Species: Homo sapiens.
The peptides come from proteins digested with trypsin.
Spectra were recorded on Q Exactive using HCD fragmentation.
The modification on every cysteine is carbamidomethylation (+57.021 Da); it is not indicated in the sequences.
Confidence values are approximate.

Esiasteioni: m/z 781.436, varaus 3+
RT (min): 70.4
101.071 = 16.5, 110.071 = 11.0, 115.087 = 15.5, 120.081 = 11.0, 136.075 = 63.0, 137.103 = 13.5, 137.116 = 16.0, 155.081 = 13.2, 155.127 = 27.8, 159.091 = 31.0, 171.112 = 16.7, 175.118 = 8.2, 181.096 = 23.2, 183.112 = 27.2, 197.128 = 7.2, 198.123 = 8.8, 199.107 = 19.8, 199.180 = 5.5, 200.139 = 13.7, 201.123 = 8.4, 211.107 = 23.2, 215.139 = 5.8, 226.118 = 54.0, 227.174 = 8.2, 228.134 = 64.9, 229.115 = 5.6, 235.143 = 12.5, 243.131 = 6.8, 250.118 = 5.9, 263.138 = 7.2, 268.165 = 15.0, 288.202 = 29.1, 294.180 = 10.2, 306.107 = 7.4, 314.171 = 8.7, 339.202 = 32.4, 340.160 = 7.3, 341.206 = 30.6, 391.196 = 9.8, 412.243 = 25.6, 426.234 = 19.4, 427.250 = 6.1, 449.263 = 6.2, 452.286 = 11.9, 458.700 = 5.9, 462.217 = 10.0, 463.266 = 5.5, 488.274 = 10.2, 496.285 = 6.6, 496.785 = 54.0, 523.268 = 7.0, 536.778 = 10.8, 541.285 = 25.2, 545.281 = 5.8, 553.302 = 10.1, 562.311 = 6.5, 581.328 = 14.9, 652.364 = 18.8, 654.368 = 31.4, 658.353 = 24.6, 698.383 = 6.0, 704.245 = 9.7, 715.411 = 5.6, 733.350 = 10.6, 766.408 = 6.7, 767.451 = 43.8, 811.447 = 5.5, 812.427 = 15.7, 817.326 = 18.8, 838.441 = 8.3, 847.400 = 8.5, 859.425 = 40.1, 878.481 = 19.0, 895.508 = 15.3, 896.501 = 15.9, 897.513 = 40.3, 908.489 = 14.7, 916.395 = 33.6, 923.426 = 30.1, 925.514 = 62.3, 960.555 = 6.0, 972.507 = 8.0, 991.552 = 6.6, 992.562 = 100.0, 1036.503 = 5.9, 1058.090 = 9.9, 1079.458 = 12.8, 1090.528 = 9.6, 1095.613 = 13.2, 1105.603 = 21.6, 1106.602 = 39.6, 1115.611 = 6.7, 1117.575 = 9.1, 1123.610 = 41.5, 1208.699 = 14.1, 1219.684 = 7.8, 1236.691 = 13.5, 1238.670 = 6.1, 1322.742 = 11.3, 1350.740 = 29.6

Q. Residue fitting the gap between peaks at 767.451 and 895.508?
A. Here the gap is 128.057, a match for glutamine (Q) with its residue mass of 128.059.

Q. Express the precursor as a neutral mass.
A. The m/z less the proton mass (1.00728), all multiplied by 3, is 2341.286 Da.

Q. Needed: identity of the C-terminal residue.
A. Lysine (K).

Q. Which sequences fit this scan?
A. LNYTR(+10)PGLPTLNPQLLEAWK(+8) (confidence 99%)

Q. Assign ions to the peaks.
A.
101.07: immonium Q
136.08: immonium Y
137.12: y1-H2O
155.08: int PG
155.13: y1
159.09: immonium W
171.11: int GL
181.10: int PT-H2O
197.13: int TL-H2O
198.12: int PQ-CO
199.11: int PT
199.18: int LL-CO
200.14: a2
211.11: b2-NH3
215.14: int TL
226.12: int PQ
227.17: int LL
228.13: b2
268.17: int TR(+10)
314.17: int LEA
339.20: int PQL
340.16: int NPQ
341.21: y2
391.20: b3
412.24: y3
426.23: int PTLN
452.29: int PQLL
488.27: y8-NH3^2
496.79: y8^2
541.29: y4
553.30: b10-H2O^2
562.31: b10^2
581.33: int PQLLE
652.36: y11-NH3^2
654.37: y5
658.35: b5
767.45: y6
812.43: b7
878.48: y7-NH3
895.51: y7
897.51: a8
908.49: b8-NH3
925.51: b8
992.56: y8
1058.09: y18^2
1095.61: a10
1105.60: b10-H2O
1106.60: y9
1123.61: b10
1208.70: a11
1219.68: y10
1236.69: b11
1322.74: a12
1350.74: b12

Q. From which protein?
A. Zinc finger protein 512B (ZNF512B, Q96KM6), residues 722 to 741.